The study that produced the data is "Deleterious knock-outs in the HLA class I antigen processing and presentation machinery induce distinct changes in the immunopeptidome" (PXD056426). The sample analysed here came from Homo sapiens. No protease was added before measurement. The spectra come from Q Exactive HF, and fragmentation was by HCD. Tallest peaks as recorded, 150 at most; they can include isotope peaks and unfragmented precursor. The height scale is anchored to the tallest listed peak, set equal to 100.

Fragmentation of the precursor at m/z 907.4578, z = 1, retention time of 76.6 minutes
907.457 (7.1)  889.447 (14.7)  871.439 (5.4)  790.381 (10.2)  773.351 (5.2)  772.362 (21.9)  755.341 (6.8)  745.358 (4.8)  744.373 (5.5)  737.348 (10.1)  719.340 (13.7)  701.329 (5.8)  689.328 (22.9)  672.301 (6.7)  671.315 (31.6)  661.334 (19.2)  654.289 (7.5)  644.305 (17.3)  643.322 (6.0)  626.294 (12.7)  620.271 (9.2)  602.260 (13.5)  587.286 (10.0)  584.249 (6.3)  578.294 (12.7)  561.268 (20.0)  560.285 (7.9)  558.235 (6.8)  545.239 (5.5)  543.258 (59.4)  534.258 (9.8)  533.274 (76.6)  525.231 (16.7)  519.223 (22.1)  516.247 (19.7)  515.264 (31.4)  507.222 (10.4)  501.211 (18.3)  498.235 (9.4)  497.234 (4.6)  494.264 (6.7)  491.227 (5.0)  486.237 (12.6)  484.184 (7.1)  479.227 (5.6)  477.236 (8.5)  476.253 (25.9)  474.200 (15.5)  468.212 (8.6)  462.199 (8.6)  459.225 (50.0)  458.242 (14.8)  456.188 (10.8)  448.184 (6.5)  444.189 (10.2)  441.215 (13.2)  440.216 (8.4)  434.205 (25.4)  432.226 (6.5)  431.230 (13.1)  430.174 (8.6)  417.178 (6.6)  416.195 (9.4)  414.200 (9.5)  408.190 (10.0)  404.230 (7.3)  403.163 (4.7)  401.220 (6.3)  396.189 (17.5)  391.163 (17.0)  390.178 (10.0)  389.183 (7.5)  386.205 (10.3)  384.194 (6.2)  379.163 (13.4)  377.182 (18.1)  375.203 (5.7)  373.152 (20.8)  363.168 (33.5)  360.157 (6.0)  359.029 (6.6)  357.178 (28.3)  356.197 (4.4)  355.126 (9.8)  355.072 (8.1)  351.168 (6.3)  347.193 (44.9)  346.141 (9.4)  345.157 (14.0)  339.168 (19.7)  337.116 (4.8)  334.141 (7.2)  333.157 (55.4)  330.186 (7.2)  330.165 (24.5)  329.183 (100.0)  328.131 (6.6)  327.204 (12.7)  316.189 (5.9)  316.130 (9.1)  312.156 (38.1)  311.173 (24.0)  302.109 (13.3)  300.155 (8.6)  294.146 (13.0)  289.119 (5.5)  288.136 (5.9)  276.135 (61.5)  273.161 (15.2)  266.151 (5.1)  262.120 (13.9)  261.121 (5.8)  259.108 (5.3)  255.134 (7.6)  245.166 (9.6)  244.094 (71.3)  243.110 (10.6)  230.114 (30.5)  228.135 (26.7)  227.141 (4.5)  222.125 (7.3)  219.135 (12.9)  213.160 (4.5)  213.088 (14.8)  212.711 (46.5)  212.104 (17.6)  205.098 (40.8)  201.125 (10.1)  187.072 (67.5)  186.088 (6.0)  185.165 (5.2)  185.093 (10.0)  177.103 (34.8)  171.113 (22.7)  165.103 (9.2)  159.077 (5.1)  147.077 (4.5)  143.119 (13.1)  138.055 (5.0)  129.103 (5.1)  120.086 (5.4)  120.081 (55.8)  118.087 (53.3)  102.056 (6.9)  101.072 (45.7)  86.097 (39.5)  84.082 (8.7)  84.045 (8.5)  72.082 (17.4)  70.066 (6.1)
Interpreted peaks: y3-H2O 329.183 | y5-H2O 533.274 | GEG internal 244.094 | b6-H2O 543.258 | F immonium 120.081 | GFQ internal 333.157 | y1 118.087 | Q immonium 101.072 | y3 347.193 | L/I immonium 86.097 | b7-H2O 671.315 | b4 357.178 | b3 228.135 | y4-H2O 476.253 | GFQT internal 434.205 | b7 689.328 | b2 171.113 | b8-H2O 772.362 | b6 561.268 | b4-H2O 339.168 | a7 661.334 | FQT internal 377.182 | b5-H2O 396.189 | V immonium 72.082 | GEGF internal 391.163 | precursor-H2O 889.447 | y7-H2O 719.340 | a2 143.119 | y2 219.135 | a5 386.205 | b8 790.381 | y2-H2O 201.125 | y7 737.348 | y5-NH3 534.258 | b5 414.200 | EGF-H2O internal 316.130 | LGE internal 300.155 | EGFQ internal 462.199 | E-H2O immonium 84.045 | y4-NH3 477.236 | y3-H2O 13C 330.186 | EGF internal 334.141 | precursor 907.457 | E immonium 102.056 | b7-NH3 672.301 | y4 494.264 | b8-NH3 773.351
Candidate sequences:
1. GLGEGFQTV (confident)
Formula: C40H62N10O14; Calculated monoisotopic mass: 906.4447 Da; Cleavages seen: 7 of 8; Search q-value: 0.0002; Protein match: Autophagy-related protein 13 (ATG13, O75143); Residues: 163-171; Residues whose order the peaks leave open: G1-L2